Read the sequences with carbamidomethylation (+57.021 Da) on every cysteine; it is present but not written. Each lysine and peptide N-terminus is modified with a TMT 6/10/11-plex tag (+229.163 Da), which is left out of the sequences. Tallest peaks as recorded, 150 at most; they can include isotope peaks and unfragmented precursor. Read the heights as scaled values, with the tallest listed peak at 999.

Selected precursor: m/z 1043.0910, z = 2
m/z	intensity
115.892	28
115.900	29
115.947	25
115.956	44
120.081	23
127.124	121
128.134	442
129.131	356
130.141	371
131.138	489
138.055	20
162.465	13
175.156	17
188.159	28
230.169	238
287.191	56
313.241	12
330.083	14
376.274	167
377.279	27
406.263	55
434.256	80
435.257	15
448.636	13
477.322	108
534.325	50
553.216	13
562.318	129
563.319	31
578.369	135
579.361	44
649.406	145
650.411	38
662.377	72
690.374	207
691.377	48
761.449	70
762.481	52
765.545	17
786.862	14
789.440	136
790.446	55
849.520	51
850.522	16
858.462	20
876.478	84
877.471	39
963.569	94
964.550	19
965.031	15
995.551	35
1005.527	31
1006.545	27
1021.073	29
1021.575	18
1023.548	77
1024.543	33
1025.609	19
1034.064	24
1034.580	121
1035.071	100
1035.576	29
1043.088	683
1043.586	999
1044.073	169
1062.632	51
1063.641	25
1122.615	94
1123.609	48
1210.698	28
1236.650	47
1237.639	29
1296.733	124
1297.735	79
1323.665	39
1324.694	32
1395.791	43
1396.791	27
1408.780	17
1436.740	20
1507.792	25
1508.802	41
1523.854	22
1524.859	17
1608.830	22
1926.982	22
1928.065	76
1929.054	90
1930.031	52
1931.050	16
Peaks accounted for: p++ iso1 = 1043.586 | p++ = 1043.088 | reporter = 131.138 | reporter = 128.134 | reporter = 130.141 | reporter = 129.131 | tag ion = 230.169 | b4 = 690.374 | y1 = 376.274 | y4 = 649.406 | b5 = 789.440 | y3 = 578.369 | b3 = 562.318 | y10 = 1296.733 | p-NH3++ = 1034.580 | reporter = 127.124 | y2 = 477.322 | b8 = 1122.615 | y7 = 963.569 | b6 = 876.478 | b2 = 434.256 | y10 iso1 = 1297.735 | b7 = 1023.548 | a4 = 662.377 | a5 = 761.449 | b1 = 287.191 | a2 = 406.263 | b5 iso1 = 790.446 | y5 = 762.481 | y8 = 1062.632 | y6 = 849.520 | a3 = 534.325 | b8 iso1 = 1123.609 | b4 iso1 = 691.377 | b9 = 1236.650 | y11 = 1395.791 | b12 iso1 = 1508.802 | b10 = 1323.665 | y4 iso1 = 650.411 | a7 = 995.551 | b7 iso1 = 1024.543 | b7-H2O = 1005.527 | b3 iso1 = 563.319 | y1 iso1 = 377.279 | y11 iso1 = 1396.791 | b12 = 1507.792 | y8 iso1 = 1063.641 | p-H2O++ = 1034.064 | immonium F = 120.081 | y12 = 1523.854 | b13 = 1608.830 | b11 = 1436.740 | b6-H2O = 858.462 | a11 = 1408.780 | y12 iso1 = 1524.859 | y6 iso1 = 850.522 | b2 iso1 = 435.257
Ranking:
#1 GFQQVSFVNSIATTK [high]
PTMs: only the fixed ones
Monoisotopic mass: 2084.1672 Da
Mass error: +0.1 ppm
Matched intensity: 86%
Bond coverage: 14 of 14
Taxon: Gallus gallus
Measured neutral mass: 2084.167 Da
Stretches of unproven order: none

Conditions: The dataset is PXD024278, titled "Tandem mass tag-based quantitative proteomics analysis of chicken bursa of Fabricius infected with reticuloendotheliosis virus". Organism of origin: Gallus gallus. The sample: strain: specific-pathogen-free chicken; material: bursa of Fabricius; fraction: 5. The protease used was trypsin. MS instrument: Q Exactive Plus | fragmentation: HCD.